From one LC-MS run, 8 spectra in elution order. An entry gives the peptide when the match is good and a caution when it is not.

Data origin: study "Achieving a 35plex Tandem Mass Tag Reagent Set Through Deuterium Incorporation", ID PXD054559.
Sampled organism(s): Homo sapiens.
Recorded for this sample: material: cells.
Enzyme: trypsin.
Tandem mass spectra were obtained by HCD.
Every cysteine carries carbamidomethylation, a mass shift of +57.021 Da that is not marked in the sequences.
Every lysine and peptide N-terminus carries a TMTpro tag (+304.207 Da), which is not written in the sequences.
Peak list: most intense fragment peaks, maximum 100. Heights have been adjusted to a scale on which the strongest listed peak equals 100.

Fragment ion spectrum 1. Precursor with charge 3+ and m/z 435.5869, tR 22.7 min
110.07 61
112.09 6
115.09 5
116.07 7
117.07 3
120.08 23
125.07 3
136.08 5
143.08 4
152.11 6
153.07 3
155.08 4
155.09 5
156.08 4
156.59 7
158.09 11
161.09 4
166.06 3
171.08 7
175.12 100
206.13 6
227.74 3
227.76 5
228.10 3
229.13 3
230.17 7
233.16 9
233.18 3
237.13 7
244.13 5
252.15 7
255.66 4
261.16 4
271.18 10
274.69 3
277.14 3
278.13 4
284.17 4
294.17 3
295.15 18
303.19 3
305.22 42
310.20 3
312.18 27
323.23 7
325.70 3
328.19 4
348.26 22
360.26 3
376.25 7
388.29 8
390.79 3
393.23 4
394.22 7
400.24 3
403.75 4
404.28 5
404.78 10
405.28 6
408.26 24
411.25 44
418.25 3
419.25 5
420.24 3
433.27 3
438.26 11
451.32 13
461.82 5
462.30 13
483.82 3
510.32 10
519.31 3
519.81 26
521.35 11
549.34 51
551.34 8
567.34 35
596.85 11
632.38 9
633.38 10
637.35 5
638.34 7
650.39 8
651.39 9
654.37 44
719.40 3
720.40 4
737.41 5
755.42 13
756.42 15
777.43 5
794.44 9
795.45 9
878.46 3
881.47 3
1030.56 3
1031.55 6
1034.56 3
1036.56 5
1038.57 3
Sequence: MLTSGVVHR selected as M+1 - confident
Measured neutral mass: 1303.739 Da (M+1 peak)
Identified fragments:
| m/z | ion |
|---|---|
| 110.07 | H immonium |
| 112.09 | R-NH3 immonium |
| 156.59 | y2++ |
| 158.09 | y1-NH3 |
| 175.12 | y1 |
| 206.13 | y3++ |
| 237.13 | internal VH |
| 244.13 | internal SGV |
| 255.66 | y4++ |
| 284.17 | y5++ |
| 294.17 | y2-H2O |
| 295.15 | y2-NH3 |
| 305.22 | intact tag |
| 312.18 | y2 |
| 393.23 | y3-H2O |
| 394.22 | y3-NH3 |
| 408.26 | a1 |
| 411.25 | y3 |
| 510.32 | y4 |
| 521.35 | a2 |
| 549.34 | b2 |
| 567.34 | y5 |
| 632.38 | b3-H2O |
| 633.38 | b3-H2O M+1 |
| 637.35 | y6-NH3 |
| 650.39 | b3 |
| 651.39 | b3 M+1 |
| 654.37 | y6 |
| 755.42 | y7 |
| 756.42 | y7 M+1 |
| 794.44 | b5 |
| 795.45 | b5 M+1 |

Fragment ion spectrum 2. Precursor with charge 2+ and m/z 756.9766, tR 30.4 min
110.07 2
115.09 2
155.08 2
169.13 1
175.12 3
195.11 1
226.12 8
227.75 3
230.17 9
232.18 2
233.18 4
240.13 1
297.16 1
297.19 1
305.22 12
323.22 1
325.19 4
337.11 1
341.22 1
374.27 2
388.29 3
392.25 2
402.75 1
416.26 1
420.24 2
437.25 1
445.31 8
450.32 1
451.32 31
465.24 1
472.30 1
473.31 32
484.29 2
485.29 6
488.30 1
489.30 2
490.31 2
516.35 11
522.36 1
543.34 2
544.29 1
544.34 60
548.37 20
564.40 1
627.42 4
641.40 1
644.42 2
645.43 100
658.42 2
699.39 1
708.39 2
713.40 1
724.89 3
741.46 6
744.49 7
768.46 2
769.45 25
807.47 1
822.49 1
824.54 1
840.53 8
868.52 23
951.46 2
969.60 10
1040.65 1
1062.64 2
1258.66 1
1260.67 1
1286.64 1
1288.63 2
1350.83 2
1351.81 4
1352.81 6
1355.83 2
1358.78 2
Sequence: PAAPQVPPK - confident
Measured neutral mass: 1511.939 Da
Identified fragments:
| m/z | ion |
|---|---|
| 195.11 | internal PP |
| 226.12 | internal PQ |
| 240.13 | internal AAP |
| 297.16 | internal APQ |
| 305.22 | intact tag |
| 325.19 | internal PQV |
| 374.27 | a1 |
| 445.31 | a2 |
| 451.32 | y1 |
| 473.31 | b2 |
| 516.35 | a3 |
| 544.34 | b3 |
| 548.37 | y2 |
| 627.42 | y3-H2O |
| 641.40 | b4 |
| 645.43 | y3 |
| 741.46 | a5 |
| 744.49 | y4 |
| 769.45 | b5 |
| 840.53 | a6 |
| 868.52 | b6 |
| 969.60 | y6 |
| 1040.65 | y7 |

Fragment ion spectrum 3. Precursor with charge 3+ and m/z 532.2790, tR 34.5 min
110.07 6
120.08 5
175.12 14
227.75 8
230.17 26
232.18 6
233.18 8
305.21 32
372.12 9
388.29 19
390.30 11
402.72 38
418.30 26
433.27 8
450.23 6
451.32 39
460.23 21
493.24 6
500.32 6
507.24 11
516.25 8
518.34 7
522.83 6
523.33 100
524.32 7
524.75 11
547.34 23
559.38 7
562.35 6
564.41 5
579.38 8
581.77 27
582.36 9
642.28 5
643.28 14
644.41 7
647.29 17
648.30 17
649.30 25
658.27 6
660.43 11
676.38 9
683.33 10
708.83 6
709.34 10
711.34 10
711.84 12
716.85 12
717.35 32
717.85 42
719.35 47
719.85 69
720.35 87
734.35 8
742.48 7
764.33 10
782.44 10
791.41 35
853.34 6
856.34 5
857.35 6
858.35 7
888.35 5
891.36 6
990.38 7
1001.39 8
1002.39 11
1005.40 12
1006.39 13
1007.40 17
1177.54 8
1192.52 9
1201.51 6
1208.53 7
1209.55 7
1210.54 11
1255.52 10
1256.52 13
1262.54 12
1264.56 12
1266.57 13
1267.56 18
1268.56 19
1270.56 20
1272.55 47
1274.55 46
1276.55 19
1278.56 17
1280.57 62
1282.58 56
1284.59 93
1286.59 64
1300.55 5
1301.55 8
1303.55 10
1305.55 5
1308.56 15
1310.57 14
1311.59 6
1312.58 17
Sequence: LEEDAEMK plus a sodium ion in place of a proton (+21.982 Da), site not determined - tentative
Measured neutral mass: 1593.815 Da
Identified fragments:
| m/z | ion |
|---|---|
| 305.21 | intact tag |
| 390.30 | a1 |
| 402.72 | y4++ |
| 418.30 | b1 |
| 451.32 | y1 |
| 460.23 | y5++ |
| 524.75 | y6++ |
| 547.34 | b2 |
| 582.36 | y2 |
| 676.38 | b3 |
| 791.41 | b4 |
| 1177.54 | y7 |

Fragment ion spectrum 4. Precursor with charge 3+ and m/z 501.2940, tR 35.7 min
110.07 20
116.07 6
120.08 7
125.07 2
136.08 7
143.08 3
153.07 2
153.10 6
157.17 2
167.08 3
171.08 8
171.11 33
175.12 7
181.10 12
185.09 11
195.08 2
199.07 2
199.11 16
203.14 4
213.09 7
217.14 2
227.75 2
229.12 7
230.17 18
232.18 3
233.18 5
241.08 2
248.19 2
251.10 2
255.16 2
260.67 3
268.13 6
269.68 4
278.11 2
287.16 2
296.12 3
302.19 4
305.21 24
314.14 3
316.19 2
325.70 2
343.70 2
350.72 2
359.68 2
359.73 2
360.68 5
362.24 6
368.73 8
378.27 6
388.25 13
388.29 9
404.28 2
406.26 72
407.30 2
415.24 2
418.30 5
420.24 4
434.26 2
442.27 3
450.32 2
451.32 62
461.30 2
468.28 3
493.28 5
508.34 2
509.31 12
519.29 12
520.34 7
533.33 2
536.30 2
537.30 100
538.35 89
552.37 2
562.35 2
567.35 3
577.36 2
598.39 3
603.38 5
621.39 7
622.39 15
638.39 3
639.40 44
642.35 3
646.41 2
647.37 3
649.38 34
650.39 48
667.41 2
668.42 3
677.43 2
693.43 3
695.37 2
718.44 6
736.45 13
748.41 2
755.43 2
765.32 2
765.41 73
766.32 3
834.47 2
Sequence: TMIDPTSK selected as M+1 - confident
Measured neutral mass: 1500.860 Da (M+1 peak)
Identified fragments:
| m/z | ion |
|---|---|
| 171.11 | internal PT-CO |
| 181.10 | internal PT-H2O |
| 185.09 | internal DP-CO |
| 199.11 | internal PT |
| 213.09 | internal DP |
| 229.12 | internal ID |
| 260.67 | y2-H2O++ |
| 269.68 | y2++ |
| 296.12 | internal DPT-H2O |
| 305.21 | intact tag |
| 314.14 | internal DPT |
| 359.73 | y4-H2O++ |
| 368.73 | y4++ |
| 378.27 | a1 |
| 406.26 | b1 |
| 451.32 | y1 |
| 509.31 | a2 |
| 519.29 | b2-H2O |
| 520.34 | y2-H2O |
| 537.30 | b2 |
| 538.35 | y2 |
| 621.39 | y3-H2O |
| 622.39 | a3 |
| 639.40 | y3 |
| 650.39 | b3 |
| 718.44 | y4-H2O |
| 736.45 | y4 |
| 765.41 | b4 |

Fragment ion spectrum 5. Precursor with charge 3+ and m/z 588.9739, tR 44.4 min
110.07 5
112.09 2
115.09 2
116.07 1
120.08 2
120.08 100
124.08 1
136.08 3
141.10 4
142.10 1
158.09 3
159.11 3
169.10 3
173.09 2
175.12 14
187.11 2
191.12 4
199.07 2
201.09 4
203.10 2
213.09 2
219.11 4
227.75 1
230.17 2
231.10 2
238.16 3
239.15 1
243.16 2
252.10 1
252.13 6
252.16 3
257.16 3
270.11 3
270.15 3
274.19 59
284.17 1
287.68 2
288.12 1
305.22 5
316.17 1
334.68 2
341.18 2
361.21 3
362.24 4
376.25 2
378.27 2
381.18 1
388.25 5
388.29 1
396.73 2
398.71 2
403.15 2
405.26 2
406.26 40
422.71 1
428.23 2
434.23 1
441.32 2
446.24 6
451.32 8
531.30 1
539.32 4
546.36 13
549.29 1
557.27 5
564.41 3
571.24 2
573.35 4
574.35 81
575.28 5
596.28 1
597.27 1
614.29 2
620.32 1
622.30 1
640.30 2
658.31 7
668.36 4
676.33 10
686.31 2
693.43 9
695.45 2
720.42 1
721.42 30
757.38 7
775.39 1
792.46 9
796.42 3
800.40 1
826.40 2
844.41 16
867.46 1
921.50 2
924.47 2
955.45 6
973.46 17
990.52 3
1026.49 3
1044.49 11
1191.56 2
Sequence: TPAFAES[Dehydrated]VTEGDVR - tentative; else TPAFAESVT[Dehydrated]EGDVR - doubtful
Measured neutral mass: 1763.900 Da
Identified fragments for the first candidate:
| m/z | ion |
|---|---|
| 112.09 | R-NH3 immonium |
| 120.08 | F immonium |
| 141.10 | internal PA-CO |
| 158.09 | y1-NH3 |
| 169.10 | internal PA |
| 173.09 | internal AE-CO |
| 175.12 | y1 |
| 191.12 | internal AF-CO |
| 199.07 | internal ES[Dehydrated] |
| 201.09 | internal AE |
| 203.10 | internal TE-CO |
| 213.09 | internal TE-H2O |
| 219.11 | internal AF |
| 231.10 | internal TE |
| 252.10 | internal AES[Dehydrated]-H2O |
| 252.13 | internal S[Dehydrated]VT-H2O |
| 257.16 | y2-NH3 |
| 270.11 | internal AES[Dehydrated] |
| 270.15 | internal S[Dehydrated]VT |
| 274.19 | y2 |
| 288.12 | internal TEG |
| 305.22 | intact tag |
| 316.17 | internal PAF |
| 378.27 | a1 |
| 403.15 | internal TEGD |
| 406.26 | b1 |
| 422.71 | y8++ |
| 428.23 | y4-H2O |
| 446.24 | y4 |
| 546.36 | a3 |
| 557.27 | y5-H2O |
| 574.35 | b3 |
| 575.28 | y5 |
| 658.31 | y6-H2O |
| 676.33 | y6 |
| 693.43 | a4 |
| 721.42 | b4 |
| 757.38 | y7-H2O |
| 775.39 | y7 |
| 792.46 | b5 |
| 826.40 | y8-H2O |
| 844.41 | y8 |
| 921.50 | b6 |
| 955.45 | y9-H2O |
| 973.46 | y9 |
| 990.52 | b7 |
| 1026.49 | y10-H2O |
| 1044.49 | y10 |
| 1191.56 | y11 |

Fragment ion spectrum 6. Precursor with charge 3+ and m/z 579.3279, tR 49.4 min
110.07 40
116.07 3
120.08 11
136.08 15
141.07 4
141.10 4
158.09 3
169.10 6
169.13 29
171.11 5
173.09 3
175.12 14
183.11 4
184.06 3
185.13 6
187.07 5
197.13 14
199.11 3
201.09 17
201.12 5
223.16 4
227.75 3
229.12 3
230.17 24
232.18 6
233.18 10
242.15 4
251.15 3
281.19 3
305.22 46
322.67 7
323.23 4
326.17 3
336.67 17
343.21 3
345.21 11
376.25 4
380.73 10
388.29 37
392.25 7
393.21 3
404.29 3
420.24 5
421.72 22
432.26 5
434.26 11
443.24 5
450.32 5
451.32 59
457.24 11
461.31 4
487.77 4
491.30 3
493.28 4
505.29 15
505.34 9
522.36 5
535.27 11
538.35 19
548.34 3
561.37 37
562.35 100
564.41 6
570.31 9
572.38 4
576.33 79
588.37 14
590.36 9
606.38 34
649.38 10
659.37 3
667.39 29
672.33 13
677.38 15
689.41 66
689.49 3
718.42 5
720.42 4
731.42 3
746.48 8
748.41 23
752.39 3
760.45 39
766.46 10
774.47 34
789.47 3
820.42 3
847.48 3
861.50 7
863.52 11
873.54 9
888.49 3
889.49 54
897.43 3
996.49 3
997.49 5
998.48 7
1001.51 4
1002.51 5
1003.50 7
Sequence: EAALAEVADE[Dehydrated]K - fairly confident
Measured neutral mass: 1734.962 Da
Identified fragments:
| m/z | ion |
|---|---|
| 305.22 | intact tag |
| 434.26 | b1 |
| 451.32 | y1 |
| 505.29 | b2 |
| 548.34 | a3 |
| 562.35 | y2 |
| 576.33 | b3 |
| 659.37 | y3-H2O |
| 677.38 | y3 |
| 689.41 | b4 |
| 748.41 | y4 |
| 760.45 | b5 |
| 847.48 | y5 |
| 861.50 | a6 |
| 889.49 | b6 |

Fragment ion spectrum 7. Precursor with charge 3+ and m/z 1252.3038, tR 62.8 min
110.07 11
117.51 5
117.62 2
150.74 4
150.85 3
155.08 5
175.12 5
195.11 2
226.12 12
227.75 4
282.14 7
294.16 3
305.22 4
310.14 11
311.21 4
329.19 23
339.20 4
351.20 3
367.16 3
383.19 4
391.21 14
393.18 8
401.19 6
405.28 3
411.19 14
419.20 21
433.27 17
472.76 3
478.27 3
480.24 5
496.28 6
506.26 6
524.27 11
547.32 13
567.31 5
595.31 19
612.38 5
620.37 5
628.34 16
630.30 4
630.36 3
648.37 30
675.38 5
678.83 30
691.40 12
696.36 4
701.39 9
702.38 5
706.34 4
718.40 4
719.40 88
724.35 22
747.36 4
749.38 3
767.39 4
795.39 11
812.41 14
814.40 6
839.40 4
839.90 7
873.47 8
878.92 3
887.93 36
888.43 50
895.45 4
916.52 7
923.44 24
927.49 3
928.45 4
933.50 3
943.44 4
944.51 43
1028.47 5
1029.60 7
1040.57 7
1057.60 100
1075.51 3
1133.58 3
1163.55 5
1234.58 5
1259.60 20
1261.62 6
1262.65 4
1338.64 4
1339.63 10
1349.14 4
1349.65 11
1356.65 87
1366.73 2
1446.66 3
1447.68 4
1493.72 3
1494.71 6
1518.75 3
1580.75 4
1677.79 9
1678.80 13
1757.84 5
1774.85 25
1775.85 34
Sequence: QNTAPGALPPDTLAEAQPPSHPPSFNGEGLEGPR selected as M+1 - fairly confident
Measured neutral mass: 3753.890 Da (M+1 peak)
Identified fragments:
| m/z | ion |
|---|---|
| 110.07 | H immonium |
| 155.08 | internal PG |
| 175.12 | y1 |
| 195.11 | internal PP |
| 226.12 | internal QP |
| 282.14 | internal PPS |
| 305.22 | intact tag |
| 310.14 | internal PPD |
| 329.19 | y3 |
| 339.20 | internal PGAL |
| 405.28 | a1 |
| 411.19 | internal PPDT |
| 419.20 | internal PPSH |
| 433.27 | b1 |
| 524.27 | internal PPDTL |
| 547.32 | b2 |
| 595.31 | internal PPDTLA |
| 620.37 | a3 |
| 628.34 | y6 |
| 630.30 | y12++ |
| 630.36 | b3-H2O |
| 648.37 | b3 |
| 678.83 | y13++ |
| 691.40 | a4 |
| 701.39 | b4-H2O |
| 719.40 | b4 |
| 747.36 | y14++ |
| 814.40 | y8 |
| 839.40 | y16++ |
| 839.90 | y16++ M+1 |
| 873.47 | b6 |
| 878.92 | y17-H2O++ |
| 887.93 | y17++ |
| 888.43 | y17++ M+1 |
| 916.52 | a7 |
| 927.49 | b7-NH3 |
| 928.45 | y9 |
| 943.44 | y18-NH3++ |
| 944.51 | b7 |
| 1029.60 | a8 |
| 1040.57 | b8-NH3 |
| 1057.60 | b8 |
| 1075.51 | y10 |
| 1259.60 | y12 |
| 1338.64 | y13-H2O |
| 1339.63 | y13-NH3 |
| 1349.14 | y26++ |
| 1349.65 | y26++ M+1 |
| 1356.65 | y13 |
| 1366.73 | b11 |
| 1493.72 | y14 |
| 1494.71 | y14 M+1 |
| 1580.75 | y15 |
| 1677.79 | y16 |
| 1678.80 | y16 M+1 |
| 1757.84 | y17-NH3 |
| 1774.85 | y17 |
| 1775.85 | y17 M+1 |

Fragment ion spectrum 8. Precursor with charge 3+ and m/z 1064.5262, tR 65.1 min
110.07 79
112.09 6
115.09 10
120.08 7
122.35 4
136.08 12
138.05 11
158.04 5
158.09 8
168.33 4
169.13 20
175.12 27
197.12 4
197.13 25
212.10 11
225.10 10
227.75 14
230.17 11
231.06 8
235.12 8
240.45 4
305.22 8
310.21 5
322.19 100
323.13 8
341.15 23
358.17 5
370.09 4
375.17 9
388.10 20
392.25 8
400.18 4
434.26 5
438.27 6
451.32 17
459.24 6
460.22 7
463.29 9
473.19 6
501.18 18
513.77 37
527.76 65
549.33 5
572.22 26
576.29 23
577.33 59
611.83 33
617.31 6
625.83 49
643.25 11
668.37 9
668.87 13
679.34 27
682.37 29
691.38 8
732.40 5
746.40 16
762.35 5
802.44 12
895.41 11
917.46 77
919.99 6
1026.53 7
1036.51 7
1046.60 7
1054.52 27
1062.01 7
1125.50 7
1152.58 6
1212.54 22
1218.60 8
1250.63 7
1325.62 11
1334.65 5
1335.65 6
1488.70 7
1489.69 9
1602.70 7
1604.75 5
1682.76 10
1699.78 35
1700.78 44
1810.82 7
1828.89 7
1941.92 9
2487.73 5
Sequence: SANPQDHPVIQPNYLSTETDIEDFR selected as M+1 - confident
Measured neutral mass: 3190.557 Da (M+1 peak)
Identified fragments:
| m/z | ion |
|---|---|
| 110.07 | H immonium |
| 112.09 | R-NH3 immonium |
| 120.08 | F immonium |
| 136.08 | Y immonium |
| 158.09 | y1-NH3 |
| 169.13 | internal PV-CO |
| 175.12 | y1 |
| 197.13 | internal PV |
| 212.10 | internal NP |
| 235.12 | internal HP |
| 305.22 | intact tag |
| 310.21 | internal PVI |
| 322.19 | y2 |
| 341.15 | internal PQD |
| 375.17 | internal PNY |
| 392.25 | b1 |
| 438.27 | internal PVIQ |
| 463.29 | b2 |
| 473.19 | internal DIED |
| 527.76 | b7++ |
| 549.33 | a3 |
| 576.29 | b8++ |
| 577.33 | b3 |
| 617.31 | b9-NH3++ |
| 625.83 | b9++ |
| 679.34 | y5 |
| 682.37 | b10++ |
| 746.40 | b11++ |
| 802.44 | b5 |
| 895.41 | y7 |
| 917.46 | b6 |
| 1026.53 | a7 |
| 1036.51 | b7-H2O |
| 1054.52 | b7 |
| 1125.50 | y9 |
| 1212.54 | y10 |
| 1250.63 | b9 |
| 1325.62 | y11 |
| 1488.70 | y12 |
| 1682.76 | y14-NH3 |
| 1699.78 | y14 |
| 1700.78 | y14 M+1 |
| 1810.82 | y15-NH3 |